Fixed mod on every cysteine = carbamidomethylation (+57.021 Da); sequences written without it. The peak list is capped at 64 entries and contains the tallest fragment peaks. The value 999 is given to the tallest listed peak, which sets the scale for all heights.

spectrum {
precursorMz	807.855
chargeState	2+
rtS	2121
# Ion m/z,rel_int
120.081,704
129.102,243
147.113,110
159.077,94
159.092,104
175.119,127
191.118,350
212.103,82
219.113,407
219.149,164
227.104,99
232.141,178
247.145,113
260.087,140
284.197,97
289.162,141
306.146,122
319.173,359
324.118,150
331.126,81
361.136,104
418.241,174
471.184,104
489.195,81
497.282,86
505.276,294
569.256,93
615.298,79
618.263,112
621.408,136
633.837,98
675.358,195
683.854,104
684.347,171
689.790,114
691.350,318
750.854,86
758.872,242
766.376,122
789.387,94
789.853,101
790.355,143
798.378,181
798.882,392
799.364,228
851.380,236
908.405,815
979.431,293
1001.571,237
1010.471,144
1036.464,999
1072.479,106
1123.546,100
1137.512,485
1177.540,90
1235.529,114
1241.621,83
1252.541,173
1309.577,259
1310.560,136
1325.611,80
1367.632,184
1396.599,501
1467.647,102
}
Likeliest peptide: FASGDTGAGCWSVSGR
Confidence: secure, 99%
Other possibilities: none in contention
Elemental formula: C67H99N21O24S
Matched intensity: 61%
Bonds covered: 15 of 15
Specificity: one end was not made by the enzyme
Marked peaks: y10 1036.464; y8 908.405; imm(F) 120.081; y14 1396.599; y11 1137.512; b2 219.113; y3 319.173; a2 191.118; y6 691.350; y5 505.276; y9 979.431; y13 1309.577; y7 851.380; y2 232.141; y4 418.241; y12 1252.541; int SGD 260.087; y1 175.119; b3 306.146; y12-NH3 1235.529; y14-H2O(2+) 689.790; b7-H2O 618.263; int SGDT 361.136; imm(W) 159.092; y15 1467.647; int AS 159.077; y11(2+) 569.256; int ASGD 331.126

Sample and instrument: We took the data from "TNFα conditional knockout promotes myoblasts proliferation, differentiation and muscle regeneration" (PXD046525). Origin (species): Mus musculus. Experimental condition: material: primary myoblasts; genotype: floxed control (Tnf flox); time: 2 days differentiation; extract: cytoplasmic protein fraction. Digestion of the proteins employed trypsin. Which instrument and fragmentation? Orbitrap Exploris 480 and HCD.